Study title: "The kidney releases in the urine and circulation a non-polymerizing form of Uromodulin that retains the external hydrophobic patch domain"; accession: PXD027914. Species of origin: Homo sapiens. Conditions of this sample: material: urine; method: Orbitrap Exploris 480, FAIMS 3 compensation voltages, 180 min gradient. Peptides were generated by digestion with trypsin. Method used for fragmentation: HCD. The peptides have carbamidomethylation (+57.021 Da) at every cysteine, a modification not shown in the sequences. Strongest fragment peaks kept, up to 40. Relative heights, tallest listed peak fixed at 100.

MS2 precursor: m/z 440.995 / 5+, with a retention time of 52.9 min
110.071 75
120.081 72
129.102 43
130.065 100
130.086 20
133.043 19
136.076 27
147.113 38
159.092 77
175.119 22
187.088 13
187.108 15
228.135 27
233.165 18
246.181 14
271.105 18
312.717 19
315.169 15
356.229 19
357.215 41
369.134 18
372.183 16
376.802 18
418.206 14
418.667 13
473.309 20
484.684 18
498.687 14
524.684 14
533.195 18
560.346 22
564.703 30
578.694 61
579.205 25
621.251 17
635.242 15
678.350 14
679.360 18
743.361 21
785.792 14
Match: CAHWSGHCCLWDASVQVK (99%)
PTMs: only the fixed ones | Molecular formula: C94H137N29O27S3 | Intensity explained: 53% | Bonds covered: 10 of 17 | Species: Homo sapiens | Measured neutral mass: 2199.939 Da | Specificity: one end was not made by the enzyme | Residues whose order the peaks leave open: C1-H3, W4-H7, W11-D12, V15-Q16
Assignments: 110.071 is H immonium | 129.102 is y1-H2O | 130.086 is y1-NH3 | 133.043 is a1 | 147.113 is y1 | 159.092 is W immonium | 187.108 is int. SV | 228.135 is int. VQ | 246.181 is y2 | 315.169 is int. SVQ | 356.229 is y3-H2O | 357.215 is y3-NH3 | 369.134 is b3 | 418.667 is b7++ | 473.309 is y4 | 498.687 is b8++ | 560.346 is y5 | 578.694 is b9++ | 635.242 is b10++ | 785.792 is b12++